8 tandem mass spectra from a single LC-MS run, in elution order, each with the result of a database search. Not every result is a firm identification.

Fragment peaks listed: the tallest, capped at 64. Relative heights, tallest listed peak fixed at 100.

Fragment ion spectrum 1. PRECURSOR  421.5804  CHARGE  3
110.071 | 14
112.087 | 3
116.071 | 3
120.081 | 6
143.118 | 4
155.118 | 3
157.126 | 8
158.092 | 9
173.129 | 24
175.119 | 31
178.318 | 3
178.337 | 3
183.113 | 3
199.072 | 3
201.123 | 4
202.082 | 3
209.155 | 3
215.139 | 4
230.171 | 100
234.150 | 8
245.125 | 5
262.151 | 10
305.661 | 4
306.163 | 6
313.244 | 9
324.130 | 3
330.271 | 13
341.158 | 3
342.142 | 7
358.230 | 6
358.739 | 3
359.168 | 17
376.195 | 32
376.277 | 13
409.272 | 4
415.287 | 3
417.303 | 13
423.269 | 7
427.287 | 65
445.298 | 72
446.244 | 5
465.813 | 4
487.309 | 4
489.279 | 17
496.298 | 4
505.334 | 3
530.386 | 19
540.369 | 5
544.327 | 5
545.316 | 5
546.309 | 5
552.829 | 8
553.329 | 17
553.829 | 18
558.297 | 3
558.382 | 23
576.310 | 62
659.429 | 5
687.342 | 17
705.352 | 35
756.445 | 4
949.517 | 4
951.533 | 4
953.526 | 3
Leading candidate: K[TMT6plex]SLESINSR
Estimated confidence: very strong, 98%
Modifications: a TMT 6/10/11-plex tag on K1; Precursor mass error: +0.1 ppm
Fragment assignments: 175.12: y1 | 262.15: y2 | 376.20: y3 | 489.28: y4 | 576.31: y5 | 705.35: y6 | 445.30: b2 | 558.38: b3 | 158.09: y1-NH3 | 245.13: y2-NH3 | 359.17: y3-NH3 | 558.30: y5-H2O | 687.34: y6-H2O | 427.29: b2-H2O | 540.37: b3-H2O | 756.45: b5-H2O | 330.27: a1 | 417.30: a2 | 530.39: a3 | 173.13: internal SL-CO | 183.11: internal SL-H2O | 201.12: internal SL | 202.08: internal NS | 112.09: R-NH3 immonium | 230.17: intact tag

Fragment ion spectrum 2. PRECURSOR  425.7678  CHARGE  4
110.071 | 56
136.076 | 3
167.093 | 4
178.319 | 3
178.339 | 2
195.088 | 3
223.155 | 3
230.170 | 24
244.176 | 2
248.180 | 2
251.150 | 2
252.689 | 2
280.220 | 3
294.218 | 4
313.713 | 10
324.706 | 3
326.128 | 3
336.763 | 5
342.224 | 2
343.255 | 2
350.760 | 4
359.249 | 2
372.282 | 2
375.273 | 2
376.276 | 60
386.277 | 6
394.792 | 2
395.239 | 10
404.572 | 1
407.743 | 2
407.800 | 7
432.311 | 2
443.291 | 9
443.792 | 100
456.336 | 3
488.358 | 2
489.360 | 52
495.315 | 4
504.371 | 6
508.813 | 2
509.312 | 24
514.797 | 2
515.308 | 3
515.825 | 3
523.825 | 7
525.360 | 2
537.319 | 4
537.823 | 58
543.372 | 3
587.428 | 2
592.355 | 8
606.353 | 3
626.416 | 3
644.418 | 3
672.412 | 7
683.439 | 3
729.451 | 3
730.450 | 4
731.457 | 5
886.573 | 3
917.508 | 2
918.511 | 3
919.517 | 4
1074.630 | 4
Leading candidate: [TMT6plex]-K[TMT6plex]IADMGHLK[TMT6plex]
Estimated confidence: very strong, 99%
Modifications: a TMT 6/10/11-plex tag on the N-terminus, a TMT 6/10/11-plex tag on K1 and a TMT 6/10/11-plex tag on K9; Precursor mass error: -0.1 ppm
Fragment assignments: 376.28: y1 | 489.36: y2 | 626.42: y3 | 313.71: y3^2+ | 683.44: y4 | 342.22: y4^2+ | 407.74: y5^2+ | 587.43: b1 | 294.22: b1^2+ | 350.76: b2^2+ | 386.28: b3^2+ | 886.57: b4 | 443.79: b4^2+ | 509.31: b5^2+ | 1074.63: b6 | 537.82: b6^2+ | 606.35: b7^2+ | 404.57: b7^3+ | 359.25: y1-NH3 | 167.09: internal GH-CO | 195.09: internal GH | 223.16: internal HL-CO | 251.15: internal HL | 326.13: internal MGH | 110.07: H immonium | 230.17: intact tag

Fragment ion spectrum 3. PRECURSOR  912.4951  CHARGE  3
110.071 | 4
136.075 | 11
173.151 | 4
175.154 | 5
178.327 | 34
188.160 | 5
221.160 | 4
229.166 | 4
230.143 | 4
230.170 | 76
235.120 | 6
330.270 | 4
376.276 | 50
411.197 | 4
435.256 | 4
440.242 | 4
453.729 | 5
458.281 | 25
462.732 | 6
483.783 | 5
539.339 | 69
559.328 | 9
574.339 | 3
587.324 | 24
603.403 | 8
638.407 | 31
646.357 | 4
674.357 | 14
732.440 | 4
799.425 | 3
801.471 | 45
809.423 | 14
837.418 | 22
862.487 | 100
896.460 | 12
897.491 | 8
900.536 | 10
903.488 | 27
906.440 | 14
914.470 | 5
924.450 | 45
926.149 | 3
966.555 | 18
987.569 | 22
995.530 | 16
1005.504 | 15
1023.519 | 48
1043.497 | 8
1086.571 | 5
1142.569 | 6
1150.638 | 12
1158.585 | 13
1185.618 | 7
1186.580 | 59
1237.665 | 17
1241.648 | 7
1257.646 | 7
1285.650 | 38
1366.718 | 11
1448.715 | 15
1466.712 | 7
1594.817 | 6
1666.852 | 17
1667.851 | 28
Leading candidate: RIEESAIDEVVVTNTIPHEVQK[TMT6plex]
Estimated confidence: strong, 90%
Modifications: a TMT 6/10/11-plex tag on K22; Precursor mass error: -2.5 ppm
Fragment assignments: 376.28: y1 | 603.40: y3 | 732.44: y4 | 435.26: y5^2+ | 966.56: y6 | 483.78: y6^2+ | 799.43: b7 | 914.47: b8 | 1043.50: b9 | 1142.57: b10 | 1241.65: b11 | 896.46: b8-H2O | 110.07: H immonium | 230.17: intact tag

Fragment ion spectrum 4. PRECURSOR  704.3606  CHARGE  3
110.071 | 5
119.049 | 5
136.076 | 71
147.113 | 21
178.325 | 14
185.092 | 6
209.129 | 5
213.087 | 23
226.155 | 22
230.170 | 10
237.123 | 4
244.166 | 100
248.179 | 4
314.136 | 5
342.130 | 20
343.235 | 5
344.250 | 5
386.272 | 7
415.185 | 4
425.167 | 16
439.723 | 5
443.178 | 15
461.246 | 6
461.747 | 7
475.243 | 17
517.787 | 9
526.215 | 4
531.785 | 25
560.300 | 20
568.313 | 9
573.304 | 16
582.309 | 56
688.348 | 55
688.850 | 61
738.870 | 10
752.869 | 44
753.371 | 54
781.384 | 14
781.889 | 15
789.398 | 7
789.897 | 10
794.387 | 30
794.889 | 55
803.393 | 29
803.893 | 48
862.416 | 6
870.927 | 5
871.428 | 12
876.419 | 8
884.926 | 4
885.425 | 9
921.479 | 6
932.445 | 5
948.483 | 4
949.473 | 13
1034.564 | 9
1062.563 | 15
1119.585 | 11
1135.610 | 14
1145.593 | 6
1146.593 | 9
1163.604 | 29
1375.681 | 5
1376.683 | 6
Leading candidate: no reliable match

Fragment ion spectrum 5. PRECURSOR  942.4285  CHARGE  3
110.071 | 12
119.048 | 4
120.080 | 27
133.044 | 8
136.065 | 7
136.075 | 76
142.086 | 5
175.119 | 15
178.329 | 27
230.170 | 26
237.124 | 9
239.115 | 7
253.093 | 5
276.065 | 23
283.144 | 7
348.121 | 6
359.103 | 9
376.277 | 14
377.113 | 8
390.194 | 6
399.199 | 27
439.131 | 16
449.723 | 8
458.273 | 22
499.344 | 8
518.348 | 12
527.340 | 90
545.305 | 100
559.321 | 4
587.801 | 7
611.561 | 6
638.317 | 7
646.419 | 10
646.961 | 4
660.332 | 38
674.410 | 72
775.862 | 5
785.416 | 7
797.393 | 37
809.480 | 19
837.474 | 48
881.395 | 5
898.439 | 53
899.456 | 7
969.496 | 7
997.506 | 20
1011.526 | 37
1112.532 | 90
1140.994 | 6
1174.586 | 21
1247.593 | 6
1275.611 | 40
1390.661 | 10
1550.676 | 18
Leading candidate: [TMT6plex]-PK[Lactyl]FYC[Carbamidomethyl]DYC[Carbamidomethyl]DTYLTHDSPSVR
Estimated confidence: moderate, 75%
Fragment assignments: 175.12: y1 | 458.27: y4 | 545.31: y5 | 660.33: y6 | 797.39: y7 | 399.20: y7^2+ | 898.44: y8 | 449.72: y8^2+ | 1011.53: y9 | 1174.59: y10 | 587.80: y10^2+ | 638.32: y11^2+ | 1390.66: y12 | 527.34: b2 | 674.41: b3 | 837.47: b4 | 997.51: b5 | 1112.53: b6 | 1140.99: b15^2+ | 390.19: y7-H2O^2+ | 499.34: a2 | 646.42: a3 | 809.48: a4 | 239.12: internal TH | 253.09: internal HD | 276.07: internal C[Carbamidomethyl]D | 359.10: internal C[Carbamidomethyl]DT-H2O | 377.11: internal C[Carbamidomethyl]DT | 439.13: internal YC[Carbamidomethyl]D | 110.07: H immonium | 120.08: F immonium | 133.04: C(cam) immonium | 136.08: Y immonium | 230.17: intact tag

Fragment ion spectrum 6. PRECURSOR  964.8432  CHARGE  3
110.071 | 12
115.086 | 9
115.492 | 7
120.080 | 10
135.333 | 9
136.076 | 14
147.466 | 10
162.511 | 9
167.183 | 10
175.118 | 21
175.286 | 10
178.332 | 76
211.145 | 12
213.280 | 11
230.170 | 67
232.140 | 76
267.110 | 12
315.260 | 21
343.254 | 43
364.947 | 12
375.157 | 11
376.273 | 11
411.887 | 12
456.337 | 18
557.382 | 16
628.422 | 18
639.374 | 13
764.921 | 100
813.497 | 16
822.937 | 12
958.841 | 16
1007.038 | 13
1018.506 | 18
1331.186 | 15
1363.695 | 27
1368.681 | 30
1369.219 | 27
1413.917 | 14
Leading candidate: [TMT6plex]-LITAANFC[Carbamidomethyl]QN[Deamidated]GK[TMT6plex]YAVIGTYDGR at M+1
Estimated confidence: strong, 85%
Modifications: a TMT 6/10/11-plex tag on the N-terminus, carbamidomethylation on C8, deamidation on N10 and a TMT 6/10/11-plex tag on K12
Fragment assignments: 175.12: y1 | 232.14: y2 | 764.92: y12^2+ | 343.25: b1 | 456.34: b2 | 557.38: b3 | 628.42: b4 | 813.50: b6 | 1363.70: b10 | 315.26: a1 | 958.84: precursor-NH3^3+ | 120.08: F immonium | 136.08: Y immonium | 230.17: intact tag

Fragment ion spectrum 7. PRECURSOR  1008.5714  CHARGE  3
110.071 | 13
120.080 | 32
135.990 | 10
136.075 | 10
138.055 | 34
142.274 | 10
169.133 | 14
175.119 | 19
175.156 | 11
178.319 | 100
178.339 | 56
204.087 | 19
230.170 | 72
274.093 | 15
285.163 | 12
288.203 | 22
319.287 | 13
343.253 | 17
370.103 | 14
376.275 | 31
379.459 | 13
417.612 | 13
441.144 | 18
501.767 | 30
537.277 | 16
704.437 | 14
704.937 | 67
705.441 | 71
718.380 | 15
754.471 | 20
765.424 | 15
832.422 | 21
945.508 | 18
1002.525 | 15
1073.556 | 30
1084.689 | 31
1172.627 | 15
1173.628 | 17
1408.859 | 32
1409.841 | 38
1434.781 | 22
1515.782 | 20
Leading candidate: [TMT6plex]-LSC[Carbamidomethyl]QNLGAVLDDVPVQGFFK[TMT6plex]K[TMT6plex] at M+1
Estimated confidence: very strong, 99%
Modifications: a TMT 6/10/11-plex tag on the N-terminus, carbamidomethylation on C3, a TMT 6/10/11-plex tag on K20 and a TMT 6/10/11-plex tag on K21
Fragment assignments: 376.28: y1 | 1084.69: y5 | 1408.86: y8 | 704.94: y8^2+ | 754.47: y9^2+ | 343.25: b1 | 718.38: b4 | 832.42: b5 | 945.51: b6 | 1002.53: b7 | 1073.56: b8 | 1172.63: b9 | 1515.78: b12 | 120.08: F immonium | 230.17: intact tag | 705.44: y8^2+ isotope | 1173.63: b9 isotope

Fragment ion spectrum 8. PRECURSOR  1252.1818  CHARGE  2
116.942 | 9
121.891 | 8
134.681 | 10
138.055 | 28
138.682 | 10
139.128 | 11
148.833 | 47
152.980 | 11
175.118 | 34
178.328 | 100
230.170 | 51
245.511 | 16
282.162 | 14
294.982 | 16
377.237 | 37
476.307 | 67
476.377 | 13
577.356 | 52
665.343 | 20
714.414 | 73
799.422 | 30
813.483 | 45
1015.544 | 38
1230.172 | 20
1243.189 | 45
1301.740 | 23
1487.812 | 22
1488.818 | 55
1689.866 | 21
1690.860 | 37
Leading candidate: [TMT6plex]-FVTHVSDWGALATISTLEAVR at M+1
Estimated confidence: strong, 90%
Modifications: a TMT 6/10/11-plex tag on the N-terminus
Fragment assignments: 175.12: y1 | 1301.74: y13 | 1487.81: y14 | 1689.87: y16 | 377.24: b1 | 476.31: b2 | 577.36: b3 | 714.41: b4 | 813.48: b5 | 1015.54: b7 | 665.34: b10^2+ | 230.17: intact tag | 1488.82: y14 isotope | 1690.86: y16 isotope

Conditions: Species sampled: Homo sapiens. The sample: material: cultured cells. Proteolysis was carried out with trypsin. MS/MS on Orbitrap Fusion Lumos, fragmentation by HCD.